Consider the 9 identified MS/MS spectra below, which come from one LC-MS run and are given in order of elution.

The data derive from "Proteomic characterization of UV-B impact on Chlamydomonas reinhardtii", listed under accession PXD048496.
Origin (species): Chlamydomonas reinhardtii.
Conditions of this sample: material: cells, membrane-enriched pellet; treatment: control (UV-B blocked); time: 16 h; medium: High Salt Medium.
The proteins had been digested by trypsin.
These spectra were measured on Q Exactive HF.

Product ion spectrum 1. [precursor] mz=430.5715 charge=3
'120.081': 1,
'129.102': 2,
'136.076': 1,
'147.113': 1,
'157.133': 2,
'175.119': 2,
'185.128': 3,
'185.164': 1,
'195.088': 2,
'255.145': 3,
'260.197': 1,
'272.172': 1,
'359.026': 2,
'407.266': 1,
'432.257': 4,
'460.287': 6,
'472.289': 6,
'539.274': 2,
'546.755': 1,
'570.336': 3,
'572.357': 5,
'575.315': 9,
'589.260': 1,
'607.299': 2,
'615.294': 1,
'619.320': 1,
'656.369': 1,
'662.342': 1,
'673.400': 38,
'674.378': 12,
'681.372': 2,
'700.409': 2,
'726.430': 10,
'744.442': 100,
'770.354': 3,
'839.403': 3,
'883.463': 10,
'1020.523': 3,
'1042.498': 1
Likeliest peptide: IVGHNAQYFLK
Match probability: 90%
Peak annotations: y1 (147.11); y2 (260.20); y3 (407.27); y4 (570.34); y7 (883.46); y8 (1020.52); y9++ (539.27); y1-H2O (129.10); y5-NH3 (681.37); a2 (185.16); F immonium (120.08); Y immonium (136.08)

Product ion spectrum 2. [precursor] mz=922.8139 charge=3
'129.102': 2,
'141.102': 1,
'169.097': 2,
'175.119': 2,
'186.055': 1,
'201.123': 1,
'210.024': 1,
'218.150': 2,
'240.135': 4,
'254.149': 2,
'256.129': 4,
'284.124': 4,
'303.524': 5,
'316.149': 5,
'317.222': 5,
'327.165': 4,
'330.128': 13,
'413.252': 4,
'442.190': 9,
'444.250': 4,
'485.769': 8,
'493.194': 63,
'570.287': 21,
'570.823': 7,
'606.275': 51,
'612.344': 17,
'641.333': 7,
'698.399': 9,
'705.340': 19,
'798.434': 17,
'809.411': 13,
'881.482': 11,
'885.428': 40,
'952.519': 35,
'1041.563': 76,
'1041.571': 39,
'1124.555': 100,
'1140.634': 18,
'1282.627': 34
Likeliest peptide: KAAAAATAAATAAVTATAASPAAPADSAKPAE
Match probability: 90%
Peak annotations: y3 (316.15); y4 (444.25); y9 (885.43); y12 (1124.56); y14 (1282.63); b5 (413.25); b10 (798.43); b12++ (485.77); b13 (1041.57); b14 (1140.63); b14++ (570.82); b3-NH3 (254.15); b11-H2O (881.48); b12-H2O (952.52); b15-H2O++ (612.34); PA-CO internal (141.10); PA internal (169.10); VT internal (201.12); PAA internal (240.14); ASP internal (256.13); PAD internal (284.12); AASP internal (327.17); PADSA internal (442.19); PADSAK internal (570.29)

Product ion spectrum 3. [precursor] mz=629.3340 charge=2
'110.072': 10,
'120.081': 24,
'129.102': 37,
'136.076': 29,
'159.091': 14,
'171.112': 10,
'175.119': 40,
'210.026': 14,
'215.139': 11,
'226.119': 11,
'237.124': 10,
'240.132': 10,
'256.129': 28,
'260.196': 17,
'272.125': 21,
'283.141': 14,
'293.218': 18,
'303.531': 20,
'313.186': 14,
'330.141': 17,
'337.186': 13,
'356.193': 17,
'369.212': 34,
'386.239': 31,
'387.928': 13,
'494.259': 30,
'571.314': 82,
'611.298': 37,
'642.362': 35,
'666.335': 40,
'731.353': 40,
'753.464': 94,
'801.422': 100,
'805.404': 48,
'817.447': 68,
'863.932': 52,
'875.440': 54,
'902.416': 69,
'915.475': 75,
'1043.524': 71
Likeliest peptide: TLQNPTWLER
Match probability: 90%
Peak annotations: y1 (175.12); y6 (801.42); y7 (915.48); y8 (1043.52); b2 (215.14); LQN internal (356.19); W immonium (159.09)

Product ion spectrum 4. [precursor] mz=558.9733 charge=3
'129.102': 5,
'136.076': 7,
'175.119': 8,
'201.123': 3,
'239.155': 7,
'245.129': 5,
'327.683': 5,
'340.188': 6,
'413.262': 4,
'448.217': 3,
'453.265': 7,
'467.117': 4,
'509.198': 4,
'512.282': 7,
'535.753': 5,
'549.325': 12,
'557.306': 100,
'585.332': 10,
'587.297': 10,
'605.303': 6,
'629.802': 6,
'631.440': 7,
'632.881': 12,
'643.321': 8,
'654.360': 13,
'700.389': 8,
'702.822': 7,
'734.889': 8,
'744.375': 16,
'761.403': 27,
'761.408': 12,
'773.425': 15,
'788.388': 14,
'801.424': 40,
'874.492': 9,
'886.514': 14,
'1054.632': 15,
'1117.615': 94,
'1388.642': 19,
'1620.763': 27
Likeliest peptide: RLATDPFLPDAFRR
Match probability: 90%
Peak annotations: y1 (175.12); y4 (549.33); y6 (761.41); y7 (874.49); b5 (557.31); b6 (654.36); b6++ (327.68); b7 (801.42); y6-NH3 (744.38); PDAFR internal (587.30)

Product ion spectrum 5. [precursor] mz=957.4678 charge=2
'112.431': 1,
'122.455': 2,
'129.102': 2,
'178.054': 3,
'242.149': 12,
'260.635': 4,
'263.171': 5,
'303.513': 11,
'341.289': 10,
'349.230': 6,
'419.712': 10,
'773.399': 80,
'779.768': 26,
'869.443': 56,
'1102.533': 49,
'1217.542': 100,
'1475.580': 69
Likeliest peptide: IQLNDIDAEEPDVSDLK
Match probability: 90%
Peak annotations: y7 (773.40); y10 (1102.53); y11 (1217.54); b2 (242.15); y1-H2O (129.10)

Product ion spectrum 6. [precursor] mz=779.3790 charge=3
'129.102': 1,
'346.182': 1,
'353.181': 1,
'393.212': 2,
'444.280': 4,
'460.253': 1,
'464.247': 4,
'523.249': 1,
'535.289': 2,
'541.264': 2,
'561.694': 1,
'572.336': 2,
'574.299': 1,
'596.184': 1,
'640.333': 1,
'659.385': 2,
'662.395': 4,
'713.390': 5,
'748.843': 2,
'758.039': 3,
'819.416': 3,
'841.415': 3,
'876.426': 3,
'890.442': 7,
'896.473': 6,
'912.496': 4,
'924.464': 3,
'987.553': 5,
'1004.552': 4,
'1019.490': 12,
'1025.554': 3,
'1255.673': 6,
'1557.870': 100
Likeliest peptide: (pyro)-QSVKDVATETM(ox)KEAC(cam)TLVGNR
Match probability: 90%
Peak annotations: y3 (346.18); y6 (659.39); y7 (819.42); y8 (890.44); y9 (1019.49); y10++ (574.30); b5 (541.26); b6 (640.33); b5-H2O (523.25)

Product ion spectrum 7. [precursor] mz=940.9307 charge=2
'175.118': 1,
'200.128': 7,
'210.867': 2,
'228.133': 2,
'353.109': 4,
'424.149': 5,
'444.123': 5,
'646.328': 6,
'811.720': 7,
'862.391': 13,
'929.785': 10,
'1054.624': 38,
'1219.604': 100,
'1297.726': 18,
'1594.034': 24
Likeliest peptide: NIM(ox)DGDPFLSETPSWR
Match probability: 90%
Peak annotations: y1 (175.12); y5 (646.33); y10 (1219.60); b2 (228.13)

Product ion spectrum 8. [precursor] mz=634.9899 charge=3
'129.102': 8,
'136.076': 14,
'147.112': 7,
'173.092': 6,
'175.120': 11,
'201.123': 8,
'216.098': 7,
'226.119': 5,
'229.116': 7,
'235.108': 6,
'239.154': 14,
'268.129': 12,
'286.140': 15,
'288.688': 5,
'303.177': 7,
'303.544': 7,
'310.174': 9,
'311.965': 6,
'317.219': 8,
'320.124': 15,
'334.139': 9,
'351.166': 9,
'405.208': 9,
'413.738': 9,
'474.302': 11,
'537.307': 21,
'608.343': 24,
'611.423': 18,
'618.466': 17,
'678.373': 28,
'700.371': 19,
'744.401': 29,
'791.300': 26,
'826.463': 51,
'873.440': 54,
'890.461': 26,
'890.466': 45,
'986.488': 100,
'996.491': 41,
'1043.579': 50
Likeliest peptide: FADIGNTVVSQYAGGIYK
Match probability: 90%
Peak annotations: y1 (147.11); y2 (310.17); y5 (537.31); y6 (608.34); y9 (986.49); y13++ (700.37); b3 (334.14); y1-H2O (129.10); DIG internal (286.14); Y immonium (136.08)

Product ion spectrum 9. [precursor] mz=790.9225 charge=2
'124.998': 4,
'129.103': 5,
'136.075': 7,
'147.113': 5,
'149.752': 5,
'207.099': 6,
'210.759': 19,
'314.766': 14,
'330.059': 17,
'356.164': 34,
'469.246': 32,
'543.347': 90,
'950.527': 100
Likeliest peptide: (pyro)-QIMLYSATFPVTVK
Match probability: 90%
Peak annotations: y1 (147.11); y5 (543.35); b3 (356.16); b4 (469.25); y1-H2O (129.10); Y immonium (136.08)